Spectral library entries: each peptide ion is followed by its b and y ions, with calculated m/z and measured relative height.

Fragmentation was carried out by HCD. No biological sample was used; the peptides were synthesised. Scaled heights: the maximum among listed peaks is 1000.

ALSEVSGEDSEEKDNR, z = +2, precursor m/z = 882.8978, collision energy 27
1265.524  1000 (y11)
289.162  760 (y2)
401.203  500 (b4)
790.837  470 (y14(2+))
1178.492  460 (y10)
1476.634  310 (b14)
877.401  280 (y7)
404.189  250 (y3)
682.800  250 (y12(2+))
992.428  240 (y8)
1364.592  240 (y12)
532.284  220 (y4)
185.128  210 (b2)
633.266  200 (y11(2+))
1121.471  170 (y9)
1233.512  160 (b12)

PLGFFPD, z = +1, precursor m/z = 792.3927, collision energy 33
415.234  1000 (b4)
268.166  810 (b3)
231.098  730 (y2)
211.144  340 (b2)
562.302  340 (b5)
378.166  330 (y3)
659.355  40 (b6)

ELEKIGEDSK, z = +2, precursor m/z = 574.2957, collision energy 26
234.145  1000 (y2)
914.447  500 (b8)
535.236  490 (y5)
648.320  400 (y6)
905.457  320 (y8)
776.415  230 (y7)
509.774  160 (y9(2+))
613.356  160 (b5)
243.134  150 (b2)
453.232  140 (y8(2+))
147.113  100 (y1)
349.172  90 (y3)
372.177  90 (b3)
799.420  60 (b7)
500.271  50 (b4)
1001.479  50 (b9)
388.711  40 (y7(2+))
478.214  30 (y4)
670.377  10 (b6)

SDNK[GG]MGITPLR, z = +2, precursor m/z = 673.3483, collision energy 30
656.409  1000 (y6)
787.449  790 (y7)
385.256  460 (y3)
486.303  450 (y4)
559.247  180 (b4)
175.119  120 (y1)
599.388  100 (y5)
690.288  90 (b5)
515.297  80 (y8(2+))
572.319  80 (y9(2+))
1029.587  80 (y8)
860.393  50 (b7)
203.066  40 (b2)
961.441  40 (b8)
317.109  30 (b3)
288.203  20 (y2)
747.309  20 (b6)
1143.630  20 (y9)
629.832  10 (y10(2+))

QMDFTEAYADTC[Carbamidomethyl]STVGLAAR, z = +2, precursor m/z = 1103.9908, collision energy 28
1221.589  1000 (y12)
1384.653  782 (y13)
1150.552  655 (y11)
1035.525  460 (y10)
1455.690  414 (y14)
487.299  356 (y5)
823.329  253 (b7)
317.193  241 (y3)
934.477  241 (y9)
1584.732  218 (y15)
375.133  195 (b3)
175.119  126 (y1)
752.292  126 (b6)
986.392  103 (b8)
260.106  80 (b2)
246.156  69 (y2)
586.367  69 (y6)

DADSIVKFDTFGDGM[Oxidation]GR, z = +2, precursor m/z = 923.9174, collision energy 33
389.130  1000 (b4)
1118.457  747 (y10)
1246.552  527 (y11)
436.197  505 (y4)
502.214  439 (b5)
971.389  406 (y9)
302.098  374 (b3)
856.362  341 (y8)
623.780  297 (y11(2+))
187.071  275 (b2)
1345.620  275 (y12)
608.246  198 (y6)
876.446  198 (b8)
601.283  176 (b6)
673.314  165 (y12(2+))
773.372  143 (y14(2+))
991.473  132 (b9)
755.314  121 (y7)
1411.638  77 (b13)
175.119  66 (y1)
232.140  44 (y2)
866.404  44 (y16(2+))
551.224  33 (y5)
729.378  22 (b7)
830.885  22 (y15(2+))